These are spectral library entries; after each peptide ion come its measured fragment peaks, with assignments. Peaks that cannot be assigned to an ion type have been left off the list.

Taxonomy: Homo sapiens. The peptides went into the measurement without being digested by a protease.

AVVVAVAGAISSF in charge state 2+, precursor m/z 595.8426
(120.080 58) "F immonium"
(143.118 39) "a2"
(166.086 100) "y1"
(171.113 68) "b2"
(200.103 21) "internal-AGA"
(253.118 53) "y2"
(270.181 78) "b3"
(341.218 55) "internal-VAVA"
(369.250 50) "b4"
(440.285 82) "b5"
(539.357 17) "b6"
(667.410 24) "b8"
Probability correct: 99%

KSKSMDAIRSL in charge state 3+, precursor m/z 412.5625
(375.233 47) "y3"
(406.887 98) "precursor-17^3"
(488.320 44) "y4"
(559.357 60) "y5"
(674.381 94) "y6"
(892.457 49) "y8"
(1107.585 100) "y10"
Probability correct: 99%